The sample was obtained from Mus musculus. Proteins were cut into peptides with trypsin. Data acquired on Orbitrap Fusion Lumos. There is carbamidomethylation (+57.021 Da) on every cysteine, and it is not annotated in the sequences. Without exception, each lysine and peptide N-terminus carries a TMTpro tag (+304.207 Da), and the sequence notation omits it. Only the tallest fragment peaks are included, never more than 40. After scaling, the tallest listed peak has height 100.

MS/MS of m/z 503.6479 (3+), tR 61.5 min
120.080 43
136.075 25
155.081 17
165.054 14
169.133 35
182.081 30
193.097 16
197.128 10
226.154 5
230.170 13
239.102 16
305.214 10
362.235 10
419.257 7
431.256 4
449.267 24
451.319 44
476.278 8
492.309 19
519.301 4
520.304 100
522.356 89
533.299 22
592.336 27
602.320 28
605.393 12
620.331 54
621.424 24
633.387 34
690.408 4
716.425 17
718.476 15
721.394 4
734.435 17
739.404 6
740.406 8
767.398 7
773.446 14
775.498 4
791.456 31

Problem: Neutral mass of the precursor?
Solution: With 1.00728 as the proton mass, (m/z − 1.00728) × 3 = 1507.922 Da.

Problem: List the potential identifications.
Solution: GSAITGPVAK (confidence 99%)

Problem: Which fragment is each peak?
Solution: b3 = 520.304; y2 = 522.356; y1 = 451.319; internal-PV-28 = 169.133; b4 = 633.387; b6 = 791.456; b2 = 449.267; y3 = 621.424; a3 = 492.309; b5-18 = 716.425; b5 = 734.435; internal-GP = 155.081; y4 = 718.476; b6-18 = 773.446; a4 = 605.393; b1 = 362.235; tag ion = 305.214; internal-PV = 197.128; b2-18 = 431.256; y5 = 775.498

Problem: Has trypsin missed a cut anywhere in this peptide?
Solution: Missed sites: 0.